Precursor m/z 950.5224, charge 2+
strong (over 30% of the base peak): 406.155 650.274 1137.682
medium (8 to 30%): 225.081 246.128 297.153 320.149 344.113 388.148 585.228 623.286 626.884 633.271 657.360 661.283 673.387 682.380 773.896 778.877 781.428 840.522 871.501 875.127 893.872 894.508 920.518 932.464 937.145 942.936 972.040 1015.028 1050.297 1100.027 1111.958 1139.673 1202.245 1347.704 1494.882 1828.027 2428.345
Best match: [Delta:H(2)C(2)]-ESYPFLPTVIDGVVLPK [0.40]
Ion assignments: 840.522 y8; 1137.682 y11; 1494.882 y14; 406.155 b3; 650.274 b5; 388.148 b3-H2O

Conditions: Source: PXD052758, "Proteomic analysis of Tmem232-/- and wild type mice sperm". Sample species: Mus musculus. Conditions of this sample: material: sperm from caudal epididymis; time: 8 weeks old; multiplexed genotypes: Tmem232 knockout and wild type. Cleaved with trypsin. The spectra were recorded on timsTOF Pro. Fragment m/z values are singly charged equivalents where a charge could be assigned, and as recorded otherwise.